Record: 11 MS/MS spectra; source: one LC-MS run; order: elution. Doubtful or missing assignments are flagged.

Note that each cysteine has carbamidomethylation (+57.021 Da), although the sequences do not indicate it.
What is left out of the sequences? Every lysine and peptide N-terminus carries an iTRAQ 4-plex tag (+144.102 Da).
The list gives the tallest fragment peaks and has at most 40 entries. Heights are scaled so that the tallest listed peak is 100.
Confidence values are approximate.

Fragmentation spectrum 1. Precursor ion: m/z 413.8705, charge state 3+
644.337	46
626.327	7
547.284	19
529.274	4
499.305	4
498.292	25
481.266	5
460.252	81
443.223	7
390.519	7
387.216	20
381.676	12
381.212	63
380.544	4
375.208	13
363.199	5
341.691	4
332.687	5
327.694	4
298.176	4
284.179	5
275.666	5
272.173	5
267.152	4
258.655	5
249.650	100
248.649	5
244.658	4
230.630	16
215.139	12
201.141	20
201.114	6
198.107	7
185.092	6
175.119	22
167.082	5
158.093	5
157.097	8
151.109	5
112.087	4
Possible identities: {"RQS[+79.9663]PSPSTR": "90%"}
Precursor error: +0.5 ppm; Order not fixed by the main ion series: S7-T8
Peak labels: immonium R-NH3 (112.087); b1++ (151.109); int(PS-CO) (157.097); y1-NH3 (158.093); int(PS-H2O) (167.082); y1 (175.119); int(PS) (185.092); b2++ (215.139); y4++ (230.630); b3-H3PO4++ (249.650); b4-H3PO4++ (298.176); b5-H3PO4++ (341.691); y3 (363.199); prec-H3PO4+++ (381.212); b5-H2O++ (381.676); y4-NH3 (443.223); y4 (460.252); b3-H3PO4 (498.292); y5-H2O (529.274); y5 (547.284); y6-H2O (626.327); y6 (644.337)

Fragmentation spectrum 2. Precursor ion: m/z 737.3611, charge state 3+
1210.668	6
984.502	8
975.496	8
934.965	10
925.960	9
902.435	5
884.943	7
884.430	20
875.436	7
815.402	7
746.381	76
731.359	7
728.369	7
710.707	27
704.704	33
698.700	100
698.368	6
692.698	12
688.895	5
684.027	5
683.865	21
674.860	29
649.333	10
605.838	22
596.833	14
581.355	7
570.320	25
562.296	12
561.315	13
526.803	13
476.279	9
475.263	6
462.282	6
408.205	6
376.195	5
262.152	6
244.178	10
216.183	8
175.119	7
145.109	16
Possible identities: {"VTPRPQQTSASS[+79.9663]PSSVNSR": "98%"}
Precursor error: +0.2 ppm; Order not fixed by the main ion series: T2-Q7, S11-S12
Peak labels: intact tag (145.109); y1 (175.119); a1 (216.183); b1 (244.178); y2 (262.152); y3 (376.195); y8-H3PO4++ (408.205); y4 (475.263); b7++ (476.279); b8++ (526.803); b9-H2O++ (561.315); y5 (562.296); b9++ (570.320); b4-NH3 (581.355); b10-H2O++ (596.833); b10++ (605.838); y6 (649.333); b12-H3PO4++ (683.865); prec-H3PO4+++ (704.704); y7-H2O (728.369); prec-H2O+++ (731.359); y7 (746.381); y8-H3PO4 (815.402); y9-H3PO4 (902.435); y18-H3PO4++ (934.965); b10 (1210.668)

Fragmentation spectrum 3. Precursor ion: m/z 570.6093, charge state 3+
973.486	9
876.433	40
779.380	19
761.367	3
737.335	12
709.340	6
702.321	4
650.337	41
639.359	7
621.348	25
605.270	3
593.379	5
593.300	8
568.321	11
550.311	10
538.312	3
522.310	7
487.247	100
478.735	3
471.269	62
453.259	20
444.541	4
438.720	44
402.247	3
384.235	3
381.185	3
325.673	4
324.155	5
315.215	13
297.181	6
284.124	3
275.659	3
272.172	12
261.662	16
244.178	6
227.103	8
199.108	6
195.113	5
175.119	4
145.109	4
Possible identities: {"VASS[+79.9663]PAPPEGPSHPR": "95%"}
Precursor error: +0.3 ppm; Order not fixed by the main ion series: S4-A6, G10-H13
Peak labels: intact tag (145.109); y1 (175.119); int(PP) (195.113); int(PE-CO) (199.108); int(PE) (227.103); b1 (244.178); y2 (272.172); int(PEG) (284.124); b2 (315.215); int(PPE) (324.155); y6++ (325.673); y7-H2O++ (381.185); b3-H2O (384.235); b3 (402.247); y8++ (438.720); b4-H3PO4 (471.269); y9-NH3++ (478.735); y9++ (487.247); b5-H3PO4 (568.321); int(PEGPSH) (605.270); b6-H3PO4 (639.359); y6 (650.337); a6 (709.340); b6 (737.335); y7-H2O (761.367); y7 (779.380); y8 (876.433); y9 (973.486)

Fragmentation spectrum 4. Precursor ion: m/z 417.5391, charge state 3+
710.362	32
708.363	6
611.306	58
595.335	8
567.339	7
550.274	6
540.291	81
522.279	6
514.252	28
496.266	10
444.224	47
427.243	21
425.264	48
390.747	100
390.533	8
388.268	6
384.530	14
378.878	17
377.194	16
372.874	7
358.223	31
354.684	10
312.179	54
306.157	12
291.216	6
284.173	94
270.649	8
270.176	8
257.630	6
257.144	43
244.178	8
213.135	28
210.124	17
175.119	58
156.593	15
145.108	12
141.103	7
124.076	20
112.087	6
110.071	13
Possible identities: {"VGGS[+79.9663]SVDLHR": "55%", "VGGSS[+79.9663]VDLHR": "40%"}
Peak labels (first sequence): immonium H (110.071); immonium R-NH3 (112.087); intact tag (145.108); y2++ (156.593); y1 (175.119); y3++ (213.135); b1 (244.178); y4++ (270.649); y2 (312.179); b3 (358.223); y3 (425.264); b4-H3PO4 (427.243); y4-H2O (522.279); y4 (540.291)

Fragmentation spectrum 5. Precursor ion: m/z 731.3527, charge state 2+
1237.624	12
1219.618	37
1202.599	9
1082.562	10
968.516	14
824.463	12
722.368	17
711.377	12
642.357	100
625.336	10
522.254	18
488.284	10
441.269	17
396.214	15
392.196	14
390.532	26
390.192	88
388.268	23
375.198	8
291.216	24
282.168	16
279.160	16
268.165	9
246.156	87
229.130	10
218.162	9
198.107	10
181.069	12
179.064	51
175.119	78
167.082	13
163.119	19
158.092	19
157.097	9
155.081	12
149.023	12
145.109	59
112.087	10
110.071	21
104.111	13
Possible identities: {"HNGSLS[+79.9663]PGLEAR": "98%"}
Precursor error: +0.9 ppm; Order not fixed by the main ion series: G3-S6, P7-G8
Peak labels: immonium H (110.071); immonium R-NH3 (112.087); intact tag (145.109); int(PG) (155.081); y1-NH3 (158.092); y1 (175.119); y2-NH3 (229.130); y2 (246.156); int(PGL) (268.165); b1 (282.168); y3 (375.198); b2 (396.214); y4 (488.284); b4-H2O (522.254); y6-NH3 (625.336); y6 (642.357); y7-H3PO4 (711.377); y8-H3PO4 (824.463); y10-H3PO4 (968.516); y11-H3PO4 (1082.562)

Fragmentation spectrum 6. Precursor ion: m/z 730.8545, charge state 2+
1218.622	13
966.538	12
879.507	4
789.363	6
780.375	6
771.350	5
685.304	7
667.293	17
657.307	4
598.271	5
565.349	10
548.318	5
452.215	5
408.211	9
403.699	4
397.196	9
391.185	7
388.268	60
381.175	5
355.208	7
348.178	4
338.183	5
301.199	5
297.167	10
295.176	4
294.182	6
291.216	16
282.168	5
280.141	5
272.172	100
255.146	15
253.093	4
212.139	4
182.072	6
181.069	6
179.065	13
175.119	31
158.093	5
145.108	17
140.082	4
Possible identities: {"HDSGGSLPLT[+79.9663]PR": "99%"}
Precursor error: +0.1 ppm; Order not fixed by the main ion series: S3-G5, L7-T10
Peak labels: intact tag (145.108); y1-NH3 (158.093); y1 (175.119); y2-NH3 (255.146); y2 (272.172); b1 (282.168); y3-H3PO4 (355.208); b2 (397.196); y5-H3PO4 (565.349); b5 (598.271); a6 (657.307); b6-H2O (667.293); b6 (685.304); b7-H2O (780.375); y9-H3PO4 (879.507); y10-H3PO4 (966.538)

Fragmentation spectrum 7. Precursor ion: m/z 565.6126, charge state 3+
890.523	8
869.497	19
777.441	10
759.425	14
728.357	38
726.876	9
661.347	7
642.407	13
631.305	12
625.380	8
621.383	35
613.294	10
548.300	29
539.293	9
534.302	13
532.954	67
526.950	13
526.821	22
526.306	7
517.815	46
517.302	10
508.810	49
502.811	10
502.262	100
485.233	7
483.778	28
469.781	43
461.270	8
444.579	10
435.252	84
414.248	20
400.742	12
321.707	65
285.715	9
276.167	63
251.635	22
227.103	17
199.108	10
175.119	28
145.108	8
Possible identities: {"LRLDTGS[+79.9663]PEPETR": "95%"}
Precursor error: +0.1 ppm; Order not fixed by the main ion series: L1-D4, T5-G6, P10-E11
Peak labels: intact tag (145.108); y1 (175.119); int(PE-CO) (199.108); int(PE) (227.103); y4++ (251.635); y2 (276.167); b4++ (321.707); b6++ (400.742); b7-H3PO4++ (435.252); b8-H3PO4++ (483.778); y4-NH3 (485.233); y4 (502.262); prec-H3PO4+++ (532.954); b9-H3PO4++ (548.300); y5-H2O (613.294); b4-NH3 (625.380); y5 (631.305); b4 (642.407); b11-H3PO4++ (661.347); y6 (728.357); b7-H3PO4 (869.497)

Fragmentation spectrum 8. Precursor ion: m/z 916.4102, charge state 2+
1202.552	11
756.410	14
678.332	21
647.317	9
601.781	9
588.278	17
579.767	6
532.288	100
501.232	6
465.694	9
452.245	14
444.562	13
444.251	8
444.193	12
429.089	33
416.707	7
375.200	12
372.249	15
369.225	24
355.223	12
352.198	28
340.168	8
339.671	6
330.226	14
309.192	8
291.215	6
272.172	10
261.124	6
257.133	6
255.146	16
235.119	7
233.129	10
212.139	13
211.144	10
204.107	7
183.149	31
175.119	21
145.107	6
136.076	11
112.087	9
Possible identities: {"ARPATDS[+79.9663]FDDYPPR": "95%"}
Precursor error: -0.1 ppm; Order not fixed by the main ion series: A1-R2, P3-D6, S7-D9
Peak labels: immonium R-NH3 (112.087); immonium Y (136.076); intact tag (145.107); y1 (175.119); int(YP-CO) (233.129); y2-NH3 (255.146); int(YP) (261.124); y2 (272.172); y3-NH3 (352.198); b2-NH3 (355.223); y3 (369.225); b2 (372.249); y4 (532.288); b10-H3PO4++ (601.781); y5 (647.317); b6 (756.410); b10-H3PO4 (1202.552)

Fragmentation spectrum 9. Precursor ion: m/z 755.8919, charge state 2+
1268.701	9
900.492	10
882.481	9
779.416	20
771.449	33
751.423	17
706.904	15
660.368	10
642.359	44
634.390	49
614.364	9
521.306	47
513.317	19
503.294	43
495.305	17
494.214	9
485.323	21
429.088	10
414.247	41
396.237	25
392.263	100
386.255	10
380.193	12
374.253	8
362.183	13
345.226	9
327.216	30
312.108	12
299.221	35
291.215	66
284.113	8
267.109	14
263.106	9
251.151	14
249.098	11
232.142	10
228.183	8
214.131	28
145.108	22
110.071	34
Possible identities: {"S[+79.9663]LSVEHLETK": "55%", "SLS[+79.9663]VEHLETK": "45%"}
Peak labels (first sequence): immonium H (110.071); intact tag (145.108); int(EH-H2O) (249.098); int(HL) (251.151); int(EH) (267.109); a1 (284.113); y1 (291.215); b1 (312.108); b2-H3PO4 (327.216); int(EHL-H2O) (362.183); y2-H2O (374.253); int(EHL) (380.193); y2 (392.263); b3-H3PO4 (414.247); b3-H2O (494.214); y3-H2O (503.294); b4-H3PO4 (513.317); y3 (521.306); y4 (634.390); b5-H3PO4 (642.359); prec-H3PO4++ (706.904); y5 (771.449); b6-H3PO4 (779.416); y6-H2O (882.481); y6 (900.492)

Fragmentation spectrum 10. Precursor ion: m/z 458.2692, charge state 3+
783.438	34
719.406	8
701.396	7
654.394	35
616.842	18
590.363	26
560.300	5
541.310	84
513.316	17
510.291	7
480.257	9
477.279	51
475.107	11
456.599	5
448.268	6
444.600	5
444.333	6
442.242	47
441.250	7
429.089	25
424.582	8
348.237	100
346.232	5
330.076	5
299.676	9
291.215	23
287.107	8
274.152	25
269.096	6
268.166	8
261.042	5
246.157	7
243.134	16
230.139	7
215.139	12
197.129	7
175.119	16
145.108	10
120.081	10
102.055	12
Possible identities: {"EPAVLELEGK": "99%"}
Precursor error: +0.3 ppm; Order not fixed by the main ion series: P2-A3
Peak labels: immonium E (102.055); intact tag (145.108); int(LE-CO) (215.139); y3-H2O++ (230.139); int(LE) (243.134); a1 (246.157); int(PAV) (268.166); b1 (274.152); y1 (291.215); y2 (348.237); b3 (442.242); y3 (477.279); int(PAVLE) (510.291); a4 (513.316); b4 (541.310); y4 (590.363); b5 (654.394); y5-H2O (701.396); y5 (719.406); b6 (783.438)

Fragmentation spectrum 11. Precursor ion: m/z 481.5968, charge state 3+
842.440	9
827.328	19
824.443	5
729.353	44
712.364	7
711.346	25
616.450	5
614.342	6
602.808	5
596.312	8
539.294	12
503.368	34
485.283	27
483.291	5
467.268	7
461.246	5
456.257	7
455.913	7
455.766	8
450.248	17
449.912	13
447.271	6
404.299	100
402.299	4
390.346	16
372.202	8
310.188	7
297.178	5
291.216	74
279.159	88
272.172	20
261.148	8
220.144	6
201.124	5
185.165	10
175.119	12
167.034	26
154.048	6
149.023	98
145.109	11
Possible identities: {"ASS[+79.9663]LEDLVLK": "65%", "AS[+79.9663]SLEDLVLK": "35%"}
Peak labels (first sequence): intact tag (145.109); y1 (291.216); b3-H3PO4 (372.202); y2 (404.299); b4-H3PO4 (485.283); y3 (503.368); y4 (616.450); b6-H3PO4 (729.353); b6 (827.328); b7-H3PO4 (842.440)

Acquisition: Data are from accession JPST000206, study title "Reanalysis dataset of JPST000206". Species of origin: Homo sapiens. Sample details: strain: HCT116; material: cells; extract: IMAC phosphopeptide enrichment; itraq mix: metastatic clone (116, 117) and non-metastatic parent clone (114, 115). Protein digestion was performed with trypsin. Note that the instrument was LTQ Orbitrap Velos.